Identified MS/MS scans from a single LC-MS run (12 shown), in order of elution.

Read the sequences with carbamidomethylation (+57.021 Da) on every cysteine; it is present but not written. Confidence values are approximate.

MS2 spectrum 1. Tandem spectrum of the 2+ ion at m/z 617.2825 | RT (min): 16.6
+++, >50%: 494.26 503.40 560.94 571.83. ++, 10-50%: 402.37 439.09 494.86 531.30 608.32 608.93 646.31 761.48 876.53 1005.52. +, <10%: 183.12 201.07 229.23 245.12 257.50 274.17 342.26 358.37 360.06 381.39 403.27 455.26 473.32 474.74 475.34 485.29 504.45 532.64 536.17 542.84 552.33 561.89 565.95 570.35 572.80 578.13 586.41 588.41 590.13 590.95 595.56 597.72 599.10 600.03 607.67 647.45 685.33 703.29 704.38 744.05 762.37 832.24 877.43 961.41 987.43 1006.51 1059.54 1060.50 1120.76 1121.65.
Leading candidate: IDEDDDEKVR (99%)
Bonds covered: 9 of 9
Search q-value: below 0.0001
Peak identities: {"b2": 229.23, "y2": 274.17, "b3": 358.37, "y6²⁺": 381.39, "y3": 402.37, "y3 13C": 403.27, "y7²⁺": 439.09, "b4-H2O": 455.26, "b4": 473.32, "y8-H2O²⁺": 494.26, "y8²⁺": 503.40, "y4": 531.30, "y9²⁺": 560.94, "b5-H2O": 570.35, "b5": 588.41, "precursor-H2O²⁺": 608.32, "y5": 646.31, "y5 13C": 647.45, "b6-H2O": 685.33, "b6": 703.29, "b6 13C": 704.38, "y6": 761.48, "y6 13C": 762.37, "b7": 832.24, "y7": 876.53, "y7 13C": 877.43, "y8": 1005.52, "y8 13C": 1006.51, "b9": 1059.54, "b9 13C": 1060.50, "y9": 1120.76, "y9 13C": 1121.65}

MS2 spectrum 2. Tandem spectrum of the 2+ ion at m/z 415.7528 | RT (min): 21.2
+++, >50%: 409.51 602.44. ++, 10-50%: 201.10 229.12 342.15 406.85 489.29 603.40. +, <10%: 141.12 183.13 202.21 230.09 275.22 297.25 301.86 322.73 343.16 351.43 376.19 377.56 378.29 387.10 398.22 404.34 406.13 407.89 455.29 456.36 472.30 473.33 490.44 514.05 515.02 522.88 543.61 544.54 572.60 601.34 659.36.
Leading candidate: DIIITQK (95%)
Bonds covered: 3 of 6
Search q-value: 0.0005
Peak identities: {"a2": 201.10, "b2": 229.12, "y5²⁺": 301.86, "b3": 342.15, "y3": 376.19, "precursor-H2O²⁺": 406.85, "b4": 455.29, "b4 13C": 456.36, "y4-NH3": 472.30, "y4-NH3 13C": 473.33, "y4": 489.29, "y4 13C": 490.44, "y5": 602.44, "y5 13C": 603.40}

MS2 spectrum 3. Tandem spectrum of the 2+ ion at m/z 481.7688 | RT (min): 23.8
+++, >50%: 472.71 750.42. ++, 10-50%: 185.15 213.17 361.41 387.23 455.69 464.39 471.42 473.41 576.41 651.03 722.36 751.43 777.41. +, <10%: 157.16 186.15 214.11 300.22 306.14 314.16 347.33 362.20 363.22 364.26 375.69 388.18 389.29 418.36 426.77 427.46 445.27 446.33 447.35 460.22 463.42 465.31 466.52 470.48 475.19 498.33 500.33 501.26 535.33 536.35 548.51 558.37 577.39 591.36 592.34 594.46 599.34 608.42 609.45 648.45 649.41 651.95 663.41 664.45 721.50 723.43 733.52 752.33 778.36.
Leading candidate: IVSYLPDR (99%)
Bonds covered: 4 of 7
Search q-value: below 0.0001
Peak identities: {"y1-H2O": 157.16, "a2": 185.15, "b2": 213.17, "b3": 300.22, "y3": 387.23, "y3 13C": 388.18, "b4-H2O": 445.27, "b4": 463.42, "precursor-H2O²⁺": 472.71, "y4": 500.33, "y4 13C": 501.26, "b5-H2O": 558.37, "b5": 576.41, "b5 13C": 577.39, "y5": 663.41, "y5 13C": 664.45, "y6": 750.42, "y6 13C": 751.43}

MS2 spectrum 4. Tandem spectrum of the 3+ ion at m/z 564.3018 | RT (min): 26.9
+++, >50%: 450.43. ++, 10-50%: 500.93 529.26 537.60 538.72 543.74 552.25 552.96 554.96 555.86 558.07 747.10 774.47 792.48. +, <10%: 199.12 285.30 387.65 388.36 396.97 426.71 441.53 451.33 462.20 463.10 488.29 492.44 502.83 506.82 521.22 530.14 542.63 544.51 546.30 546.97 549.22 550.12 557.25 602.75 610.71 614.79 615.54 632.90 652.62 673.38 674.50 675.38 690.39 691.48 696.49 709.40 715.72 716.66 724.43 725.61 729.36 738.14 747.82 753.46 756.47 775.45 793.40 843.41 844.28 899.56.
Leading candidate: VVVEYTTPEGEVLQK (90%)
Bonds covered: 6 of 14
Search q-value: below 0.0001
Peak identities: {"b2": 199.12, "y3": 388.36, "y8²⁺": 450.43, "y9²⁺ or b9-H2O²⁺": 500.93, "b10-H2O²⁺": 529.26, "y11²⁺": 632.90, "y6": 673.38, "y6 13C": 674.50, "b6": 691.48, "y13²⁺": 747.10, "b7-H2O": 774.47, "b7-H2O 13C": 775.45, "b7": 792.48, "b7 13C": 793.40, "y8": 899.56}

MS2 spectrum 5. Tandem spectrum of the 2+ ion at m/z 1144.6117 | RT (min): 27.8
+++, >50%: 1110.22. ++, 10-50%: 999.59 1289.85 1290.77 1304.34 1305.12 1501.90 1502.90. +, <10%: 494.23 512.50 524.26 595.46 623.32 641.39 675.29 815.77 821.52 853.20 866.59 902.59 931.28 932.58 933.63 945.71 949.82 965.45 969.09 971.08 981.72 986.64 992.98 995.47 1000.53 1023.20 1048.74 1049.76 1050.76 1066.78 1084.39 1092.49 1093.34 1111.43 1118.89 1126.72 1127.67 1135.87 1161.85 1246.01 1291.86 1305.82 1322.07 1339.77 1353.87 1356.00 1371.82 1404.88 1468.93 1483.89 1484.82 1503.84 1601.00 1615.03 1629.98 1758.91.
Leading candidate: SIVETEKPDGAIVQFGGQTAIK (99%)
Bonds covered: 9 of 21
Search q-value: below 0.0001
Peak identities: {"b5-H2O": 512.50, "b6-H2O": 641.39, "y8": 821.52, "b8-H2O": 866.59, "y9-NH3": 932.58, "y9-NH3 13C": 933.63, "b9": 999.59, "b9 13C": 1000.53, "y10": 1048.74, "b11": 1127.67, "precursor-H2O²⁺": 1135.87, "y11": 1161.85, "y13": 1289.85, "y13 13C": 1290.77, "b13": 1339.77, "y14": 1404.88, "y15-H2O": 1483.89, "y15-NH3": 1484.82, "y15": 1501.90, "y15 13C": 1502.90, "b15": 1615.03, "y16": 1629.98}

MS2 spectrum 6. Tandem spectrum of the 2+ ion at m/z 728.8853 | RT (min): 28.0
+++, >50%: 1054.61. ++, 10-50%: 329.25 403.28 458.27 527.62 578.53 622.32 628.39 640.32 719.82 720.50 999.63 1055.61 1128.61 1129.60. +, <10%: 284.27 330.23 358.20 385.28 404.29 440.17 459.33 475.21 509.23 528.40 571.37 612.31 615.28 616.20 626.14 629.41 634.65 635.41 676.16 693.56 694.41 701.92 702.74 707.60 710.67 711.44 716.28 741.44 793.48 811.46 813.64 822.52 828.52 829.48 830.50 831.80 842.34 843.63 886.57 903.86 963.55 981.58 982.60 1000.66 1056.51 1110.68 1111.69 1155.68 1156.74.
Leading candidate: STLTPESLGIEPGR (99%)
Bonds covered: 8 of 13
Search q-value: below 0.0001
Peak identities: {"b3-H2O": 284.27, "y3": 329.25, "b4-H2O": 385.28, "b4": 403.28, "b4 13C": 404.29, "y4": 458.27, "y4 13C": 459.33, "y5": 571.37, "y11²⁺": 578.53, "y6": 628.39, "b6": 629.41, "b7": 716.28, "precursor-H2O²⁺": 719.82, "y7": 741.44, "b8-H2O or y8-NH3": 811.46, "y8": 828.52, "b8": 829.48, "b8 13C": 830.50, "b9": 886.57, "b10-H2O": 981.58, "b10-H2O 13C": 982.60, "b10": 999.63, "b10 13C": 1000.66, "y10": 1054.61, "y10 13C": 1055.61, "b11-H2O": 1110.68, "b11-H2O 13C": 1111.69, "b11": 1128.61, "b11 13C": 1129.60, "y11": 1155.68, "y11 13C": 1156.74}

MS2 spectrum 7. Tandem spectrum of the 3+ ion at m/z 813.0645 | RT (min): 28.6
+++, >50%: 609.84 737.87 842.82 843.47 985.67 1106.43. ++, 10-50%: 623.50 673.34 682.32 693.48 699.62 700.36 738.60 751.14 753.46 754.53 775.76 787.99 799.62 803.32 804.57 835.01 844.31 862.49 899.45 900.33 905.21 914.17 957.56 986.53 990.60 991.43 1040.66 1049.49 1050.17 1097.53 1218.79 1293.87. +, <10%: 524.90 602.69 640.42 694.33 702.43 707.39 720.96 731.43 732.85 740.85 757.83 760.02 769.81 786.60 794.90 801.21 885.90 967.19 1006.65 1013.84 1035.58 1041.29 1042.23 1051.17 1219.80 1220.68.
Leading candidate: IILQGDLPSPANPPSGCCFHTR (90%)
Bonds covered: 6 of 21
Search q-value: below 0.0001
Peak identities: {"b6": 640.42, "b14²⁺": 707.39, "y20³⁺": 737.87, "b15²⁺ or y13²⁺": 751.14, "b7": 753.46, "b7 13C": 754.53, "y15²⁺": 842.82, "y16²⁺": 899.45, "y18²⁺": 985.67, "y19²⁺": 1049.49, "y20²⁺": 1106.43}

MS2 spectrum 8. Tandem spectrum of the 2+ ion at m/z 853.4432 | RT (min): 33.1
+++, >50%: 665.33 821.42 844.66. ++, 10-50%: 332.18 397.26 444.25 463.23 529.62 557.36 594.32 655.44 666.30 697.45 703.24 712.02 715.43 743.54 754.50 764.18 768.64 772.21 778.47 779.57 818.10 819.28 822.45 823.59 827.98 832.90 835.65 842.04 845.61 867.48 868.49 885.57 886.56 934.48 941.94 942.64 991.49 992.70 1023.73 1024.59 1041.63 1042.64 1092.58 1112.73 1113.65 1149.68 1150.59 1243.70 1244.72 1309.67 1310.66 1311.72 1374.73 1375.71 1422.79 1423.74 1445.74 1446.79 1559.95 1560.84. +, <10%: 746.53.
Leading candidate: GIIICGTGLGVAMMANK (99%)
Bonds covered: 15 of 16
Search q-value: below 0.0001
Peak identities: {"y3": 332.18, "b4": 397.26, "y4": 463.23, "b5": 557.36, "y5": 594.32, "y13²⁺": 655.44, "y6": 665.33, "y6 13C": 666.30, "b7-H2O": 697.45, "y14²⁺": 712.02, "b7": 715.43, "b8-H2O": 754.50, "y15²⁺": 768.64, "y8": 821.42, "y8 13C": 822.45, "precursor-H2O²⁺": 844.66, "b9-H2O": 867.48, "b9-H2O 13C": 868.49, "b9": 885.57, "b9 13C": 886.56, "y9": 934.48, "b10": 942.64, "y10": 991.49, "b11": 1041.63, "b11 13C": 1042.64, "y11": 1092.58, "b12": 1112.73, "b12 13C": 1113.65, "y12": 1149.68, "y12 13C": 1150.59, "b13": 1243.70, "b13 13C": 1244.72, "y13": 1309.67, "y13 13C": 1310.66, "b14": 1374.73, "b14 13C": 1375.71, "y14": 1422.79, "y14 13C": 1423.74, "b15": 1445.74, "b15 13C": 1446.79, "b16": 1559.95, "b16 13C": 1560.84}

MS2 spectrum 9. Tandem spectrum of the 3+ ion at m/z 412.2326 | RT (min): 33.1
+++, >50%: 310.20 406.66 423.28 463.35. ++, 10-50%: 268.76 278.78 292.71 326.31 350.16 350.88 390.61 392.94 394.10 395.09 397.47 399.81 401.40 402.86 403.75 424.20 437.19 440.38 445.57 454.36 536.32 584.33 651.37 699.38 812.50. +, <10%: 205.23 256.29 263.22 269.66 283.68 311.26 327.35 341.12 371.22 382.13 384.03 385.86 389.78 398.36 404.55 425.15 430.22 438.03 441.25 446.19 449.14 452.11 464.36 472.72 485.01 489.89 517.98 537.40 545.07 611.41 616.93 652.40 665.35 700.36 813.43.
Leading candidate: IHSVFDLLYK (99%)
Bonds covered: 5 of 9
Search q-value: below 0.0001
Peak identities: {"y4²⁺": 268.76, "b5²⁺": 292.71, "y2": 310.20, "y5²⁺": 326.31, "b6²⁺": 350.16, "y6²⁺": 399.81, "y3": 423.28, "y3 13C": 424.20, "b4": 437.19, "b4 13C": 438.03, "y7-H2O²⁺": 440.38, "b8-H2O²⁺": 454.36, "b8²⁺": 463.35, "y4": 536.32, "y4 13C": 537.40, "b5": 584.33, "y5": 651.37, "y5 13C": 652.40, "b6": 699.38, "b6 13C": 700.36, "b7": 812.50, "b7 13C": 813.43}

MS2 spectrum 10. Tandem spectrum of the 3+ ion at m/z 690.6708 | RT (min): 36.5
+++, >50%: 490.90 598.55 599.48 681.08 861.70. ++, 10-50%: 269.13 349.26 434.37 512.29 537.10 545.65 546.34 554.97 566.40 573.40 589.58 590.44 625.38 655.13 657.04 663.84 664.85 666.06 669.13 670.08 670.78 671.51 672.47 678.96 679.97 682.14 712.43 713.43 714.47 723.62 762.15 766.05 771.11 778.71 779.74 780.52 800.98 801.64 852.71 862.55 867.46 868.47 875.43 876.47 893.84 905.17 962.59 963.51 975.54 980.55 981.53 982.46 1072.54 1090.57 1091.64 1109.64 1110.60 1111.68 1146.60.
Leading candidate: HFPAIDWLQSYSLYSDK (99%)
Bonds covered: 11 of 16
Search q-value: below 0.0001
Peak identities: {"y3": 349.26, "b7²⁺": 434.37, "b8²⁺": 490.90, "y4": 512.29, "b9²⁺": 554.97, "b5": 566.40, "b10²⁺": 598.55, "y5": 625.38, "b11²⁺": 679.97, "y6": 712.43, "y6 13C": 713.43, "b12²⁺": 723.62, "b13-H2O²⁺": 771.11, "b14²⁺": 861.70, "b7": 867.46, "b7 13C": 868.47, "y7": 875.43, "y7 13C": 876.47, "y15²⁺": 893.84, "b15²⁺": 905.17, "y8 or b16²⁺": 962.59, "b8": 980.55, "y9": 1090.57, "y9 13C": 1091.64}

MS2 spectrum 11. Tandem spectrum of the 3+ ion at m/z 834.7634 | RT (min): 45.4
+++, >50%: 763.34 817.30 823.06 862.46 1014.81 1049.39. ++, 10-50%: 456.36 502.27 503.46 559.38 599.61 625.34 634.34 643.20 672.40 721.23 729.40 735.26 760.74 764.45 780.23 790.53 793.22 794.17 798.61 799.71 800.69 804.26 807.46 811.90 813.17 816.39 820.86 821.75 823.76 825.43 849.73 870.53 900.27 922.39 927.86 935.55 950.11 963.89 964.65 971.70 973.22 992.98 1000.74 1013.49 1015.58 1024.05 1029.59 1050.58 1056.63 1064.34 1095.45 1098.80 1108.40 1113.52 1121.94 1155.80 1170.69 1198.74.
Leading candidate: ELADLTEQLLASGADIVEMNTLR (90%)
Bonds covered: 7 of 22
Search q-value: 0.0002
Peak identities: {"y4": 503.46, "b11²⁺": 599.61, "b6-H2O": 625.34, "y5": 634.34, "b6 or b12²⁺": 643.20, "y6": 763.34, "b16²⁺": 820.86, "y7": 862.46, "b17²⁺": 870.53, "b19²⁺": 1000.74, "b9": 1013.49, "y20²⁺": 1095.45}

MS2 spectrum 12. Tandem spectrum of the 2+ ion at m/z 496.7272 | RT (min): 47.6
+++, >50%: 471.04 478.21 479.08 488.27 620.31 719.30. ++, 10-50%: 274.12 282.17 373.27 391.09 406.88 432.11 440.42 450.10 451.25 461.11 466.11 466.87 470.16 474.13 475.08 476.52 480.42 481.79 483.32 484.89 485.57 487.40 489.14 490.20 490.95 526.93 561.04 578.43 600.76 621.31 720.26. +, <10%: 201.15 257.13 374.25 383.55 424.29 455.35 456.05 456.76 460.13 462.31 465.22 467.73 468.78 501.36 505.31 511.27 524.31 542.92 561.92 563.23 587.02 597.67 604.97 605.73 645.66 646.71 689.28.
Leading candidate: ICVMGPCR (99%)
Bonds covered: 4 of 7
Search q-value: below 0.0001
Peak identities: {"b2": 274.12, "b3": 373.27, "b3 13C": 374.25, "y3": 432.11, "y7²⁺": 440.42, "precursor-H2O²⁺": 487.40, "b5": 561.04, "y5": 620.31, "y5 13C": 621.31, "y6": 719.30, "y6 13C": 720.26}

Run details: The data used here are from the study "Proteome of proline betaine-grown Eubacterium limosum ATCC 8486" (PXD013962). The sample originates from Eubacterium limosum. Digested with trypsin. Instrument for these spectra: Orbitrap Fusion. Fragment masses are of low resolution, good to about 0.5 m/z.